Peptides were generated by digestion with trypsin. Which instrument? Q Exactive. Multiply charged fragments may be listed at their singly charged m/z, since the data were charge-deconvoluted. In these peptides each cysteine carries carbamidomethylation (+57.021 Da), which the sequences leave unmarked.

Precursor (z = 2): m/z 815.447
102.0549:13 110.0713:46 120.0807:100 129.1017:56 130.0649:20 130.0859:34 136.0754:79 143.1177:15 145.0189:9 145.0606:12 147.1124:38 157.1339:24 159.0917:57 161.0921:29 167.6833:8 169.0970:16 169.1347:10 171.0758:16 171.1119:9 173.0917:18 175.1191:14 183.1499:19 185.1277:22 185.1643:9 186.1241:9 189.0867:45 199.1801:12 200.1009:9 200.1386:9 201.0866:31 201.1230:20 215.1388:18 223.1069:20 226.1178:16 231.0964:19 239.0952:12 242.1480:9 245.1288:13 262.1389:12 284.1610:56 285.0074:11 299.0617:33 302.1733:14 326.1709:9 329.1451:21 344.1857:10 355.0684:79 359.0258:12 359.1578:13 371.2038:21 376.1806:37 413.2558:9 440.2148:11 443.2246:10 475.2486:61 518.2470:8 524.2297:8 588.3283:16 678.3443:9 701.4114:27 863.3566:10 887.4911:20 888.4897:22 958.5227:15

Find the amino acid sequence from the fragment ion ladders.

With a charge of 2+, the precursor at m/z 815.447 amounts to 1628.879 Da as a neutral molecule.

The y ions, taken from the C-terminus, build up from water plus a proton (19.018):
y1 147.1124: +128.0946 = K
y2 262.1389: +115.0265 = D
y3 376.1806: +114.0417 = N
y4 475.2486: +99.0680 = V
y5 588.3283: +113.0797 = L/I
y6 701.4114: +113.0831 = L/I
y7 887.4911: +186.0797 = W
y8 958.5227: +71.0316 = A
Delta mass, final y ion to intact peptide (MH+): 671.36 = an unread stretch

b ladder, starting at 1.007 for a proton, read from the N-terminus:
b2 189.0867: +188.0794 = a gap consistent with G + M, or S + T
b3 302.1733: +113.0866 = L/I

Given the precursor mass, the b ion at 302.1733 and the y ion at 958.5227 break bonds that are 370.20 apart: an unread stretch

So far the sequence reads [gap 188.0794]L[gap 370.20]AWLLVNDK, with masses in place of the unread parts. L = Leu or Ile.

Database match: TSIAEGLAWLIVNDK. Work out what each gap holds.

- TS: calculated 188.080, observed 188.0794
- AEGL: calculated 370.185, observed 370.20
Its calculated mass is 1628.877 Da, and the precursor gives 1628.879.

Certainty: 0.99
Peak labels: 102.05 imm E, 129.10 y1-H2O, 130.09 y1-NH3, 147.11 y1, 159.09 imm W, 161.09 a2, 171.08 b2-H2O, 189.09 b2, 242.15 int GLA, 262.14 y2, 284.16 b3-H2O, 302.17 b3, 329.15 int VND, 359.16 y3-NH3, 371.20 int LAW, 376.18 y3, 413.26 int WLI, 475.25 y4, 588.33 y5, 701.41 y6, 887.49 y7, 888.49 y7+i, 958.52 y8